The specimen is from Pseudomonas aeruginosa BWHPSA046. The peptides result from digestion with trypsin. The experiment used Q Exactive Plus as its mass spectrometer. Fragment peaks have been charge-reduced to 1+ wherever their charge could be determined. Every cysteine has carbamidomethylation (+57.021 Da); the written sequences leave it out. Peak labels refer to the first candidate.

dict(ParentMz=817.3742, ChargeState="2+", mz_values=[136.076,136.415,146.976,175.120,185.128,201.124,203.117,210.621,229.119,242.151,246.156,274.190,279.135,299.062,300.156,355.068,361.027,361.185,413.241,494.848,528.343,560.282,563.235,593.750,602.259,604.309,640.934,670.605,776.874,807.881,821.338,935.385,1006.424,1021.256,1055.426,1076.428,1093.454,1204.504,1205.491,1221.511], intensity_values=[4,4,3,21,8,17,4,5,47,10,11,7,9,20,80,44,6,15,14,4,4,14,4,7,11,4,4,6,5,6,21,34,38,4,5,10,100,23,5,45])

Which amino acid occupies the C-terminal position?
Arginine, R.

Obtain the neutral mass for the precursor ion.
Multiplying (m/z − 1.00728) by 2 gives a neutral mass of 1632.734 Da.

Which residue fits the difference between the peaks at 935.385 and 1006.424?
The interval measures 71.039 and matches alanine (A), residue mass 71.037.

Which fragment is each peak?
{"175.120": "y1", "185.128": "internal LA", "201.124": "a2", "229.119": "b2", "242.151": "internal LQ", "300.156": "b3", "361.185": "y3", "413.241": "b4", "602.259": "y12-H2O++", "821.338": "y8", "935.385": "y9", "1006.424": "y10", "1076.428": "y11-NH3", "1093.454": "y11", "1221.511": "y12"}

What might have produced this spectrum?
DLALQSANGSNSDADR, 99%